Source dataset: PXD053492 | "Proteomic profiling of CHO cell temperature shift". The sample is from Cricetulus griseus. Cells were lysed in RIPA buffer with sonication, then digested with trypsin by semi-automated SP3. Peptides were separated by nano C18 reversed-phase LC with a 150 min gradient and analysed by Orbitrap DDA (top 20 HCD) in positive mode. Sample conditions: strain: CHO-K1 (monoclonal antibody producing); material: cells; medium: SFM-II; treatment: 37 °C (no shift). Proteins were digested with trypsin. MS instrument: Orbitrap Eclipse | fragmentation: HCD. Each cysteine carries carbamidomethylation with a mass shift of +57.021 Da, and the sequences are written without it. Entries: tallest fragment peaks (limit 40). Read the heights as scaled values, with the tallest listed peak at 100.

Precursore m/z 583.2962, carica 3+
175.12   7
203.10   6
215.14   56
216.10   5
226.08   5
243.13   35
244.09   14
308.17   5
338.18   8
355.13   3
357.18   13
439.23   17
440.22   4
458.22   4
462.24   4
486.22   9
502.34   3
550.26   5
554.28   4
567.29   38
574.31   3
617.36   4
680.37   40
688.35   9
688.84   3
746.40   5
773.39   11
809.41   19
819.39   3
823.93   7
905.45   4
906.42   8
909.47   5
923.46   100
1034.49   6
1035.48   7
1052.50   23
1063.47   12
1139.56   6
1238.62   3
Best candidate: TTGLHVTEYEDNLKK
Confidence in the match: very likely, 90%
Formula: C76H122N20O27
Explained intensity: 11%
Organism: Cricetulus griseus
Measured neutral mass: 1746.867 Da
What each peak is: 502.34 y4, 617.36 y5, 746.40 y6, 909.47 y7, 1139.56 y9, 1238.62 y10, 688.35 y11^2, 773.39 y13^2, 823.93 y14^2, 203.10 b2